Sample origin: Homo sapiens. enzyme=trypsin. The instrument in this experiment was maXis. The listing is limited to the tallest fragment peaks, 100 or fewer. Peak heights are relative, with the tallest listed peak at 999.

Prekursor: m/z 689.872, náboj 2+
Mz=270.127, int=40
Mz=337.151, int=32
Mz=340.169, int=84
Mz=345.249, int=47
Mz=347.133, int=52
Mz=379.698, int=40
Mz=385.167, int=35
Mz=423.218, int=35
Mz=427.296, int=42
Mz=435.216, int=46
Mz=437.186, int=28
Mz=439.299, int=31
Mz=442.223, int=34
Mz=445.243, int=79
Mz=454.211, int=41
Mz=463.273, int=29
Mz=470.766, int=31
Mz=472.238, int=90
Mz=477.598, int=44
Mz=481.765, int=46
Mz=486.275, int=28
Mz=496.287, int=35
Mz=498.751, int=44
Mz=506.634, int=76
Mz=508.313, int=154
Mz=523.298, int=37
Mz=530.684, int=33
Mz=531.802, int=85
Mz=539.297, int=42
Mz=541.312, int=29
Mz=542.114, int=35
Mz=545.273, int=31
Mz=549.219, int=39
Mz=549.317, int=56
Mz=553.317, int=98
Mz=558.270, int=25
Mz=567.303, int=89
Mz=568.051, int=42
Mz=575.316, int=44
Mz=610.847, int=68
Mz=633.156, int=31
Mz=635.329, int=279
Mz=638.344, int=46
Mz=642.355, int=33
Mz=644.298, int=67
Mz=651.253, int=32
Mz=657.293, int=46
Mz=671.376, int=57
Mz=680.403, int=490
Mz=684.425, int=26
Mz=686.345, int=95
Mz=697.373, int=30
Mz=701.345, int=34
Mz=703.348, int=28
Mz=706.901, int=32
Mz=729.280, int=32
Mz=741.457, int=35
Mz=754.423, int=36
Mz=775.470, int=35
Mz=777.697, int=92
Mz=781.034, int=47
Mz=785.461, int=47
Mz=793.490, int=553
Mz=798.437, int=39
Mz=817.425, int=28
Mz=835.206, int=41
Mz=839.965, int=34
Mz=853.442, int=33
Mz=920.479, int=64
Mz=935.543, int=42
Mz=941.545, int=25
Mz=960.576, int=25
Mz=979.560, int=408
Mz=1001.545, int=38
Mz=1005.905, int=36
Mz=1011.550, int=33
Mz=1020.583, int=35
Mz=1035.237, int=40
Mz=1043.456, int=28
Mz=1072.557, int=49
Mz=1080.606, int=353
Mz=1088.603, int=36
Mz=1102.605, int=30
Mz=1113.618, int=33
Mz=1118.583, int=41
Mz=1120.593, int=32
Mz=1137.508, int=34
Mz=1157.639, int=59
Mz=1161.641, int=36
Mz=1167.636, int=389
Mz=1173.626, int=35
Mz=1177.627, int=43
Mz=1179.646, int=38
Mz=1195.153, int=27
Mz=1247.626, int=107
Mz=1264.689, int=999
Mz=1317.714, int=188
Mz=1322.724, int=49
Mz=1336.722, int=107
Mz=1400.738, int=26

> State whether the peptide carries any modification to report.
Yes. On the peptide: carbamylation on the N-terminus.

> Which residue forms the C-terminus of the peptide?
Lysine, symbol K.

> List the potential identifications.
(carb)-APSTWLTAYVVK, probable, 90%

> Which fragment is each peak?
345.249 (y(3)), 481.765 (y(8)-NH3 2+), 508.313 (y(4)), 531.802 (y(9)-H2O 2+), 575.316 (y(10)-H2O 2+), 680.403 (y(6)), 686.345 (int. PSTWLT), 775.470 (y(7)-H2O), 793.490 (y(7)), 979.560 (y(8)), 1080.606 (y(9)), 1167.636 (y(10)), 1264.689 (y(11))

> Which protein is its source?
Complement C3 (C3, P01024), residues 1073 to 1084.

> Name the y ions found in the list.
y3, y4, y6, y7, y8, y9, y10 and y11.